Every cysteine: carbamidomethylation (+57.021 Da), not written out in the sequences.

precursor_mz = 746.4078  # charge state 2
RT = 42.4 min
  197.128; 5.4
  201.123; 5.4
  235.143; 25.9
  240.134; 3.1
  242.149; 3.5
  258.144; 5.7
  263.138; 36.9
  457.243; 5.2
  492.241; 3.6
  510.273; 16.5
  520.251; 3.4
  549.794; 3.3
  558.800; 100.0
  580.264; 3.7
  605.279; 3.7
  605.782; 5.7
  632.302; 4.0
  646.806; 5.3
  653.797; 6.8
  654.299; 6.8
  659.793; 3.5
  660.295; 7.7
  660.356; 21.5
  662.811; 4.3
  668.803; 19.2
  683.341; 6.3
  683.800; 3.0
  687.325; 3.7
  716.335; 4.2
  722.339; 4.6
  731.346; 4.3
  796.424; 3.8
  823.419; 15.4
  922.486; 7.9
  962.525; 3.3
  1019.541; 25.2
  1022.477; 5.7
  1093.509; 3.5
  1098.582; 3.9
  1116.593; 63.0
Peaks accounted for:
- 660.356: y6
- 823.419: y7 +Y
- 922.486: y8 +V
- 1019.541: y9 +P
- 510.273: y9(2+)
- 1116.593: y10 +P
- 558.800: y10(2+)
- 263.138: b2 +VY
- 1098.582: y10-H2O
- 549.794: y10-H2O(2+)
- 235.143: a2
- 197.128: PV internal
- 201.123: LS internal
- 457.243: PPVY internal
- 683.341: PPVYPE internal
Suggested sequence: VYIPPVYPELSSK
How sure: 0.99
Mods: none
Formula: C72H110N14O20
Theoretical neutral mass: 1490.8021 Da
Error: -0.7 ppm
Backbone bonds with an ion: 6 of 12
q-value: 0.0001
Taxon: Chaetomium thermophilum
Residues the ladder does not order: V1-Y2, P8-K13

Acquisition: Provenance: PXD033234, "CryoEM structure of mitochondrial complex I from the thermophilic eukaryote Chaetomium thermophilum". Taxon: Thermochaetoides thermophila. Recorded for this sample: material: purified mitochondrial complex I. Proteins were digested with trypsin. Run on Orbitrap Fusion Lumos, fragmented with HCD.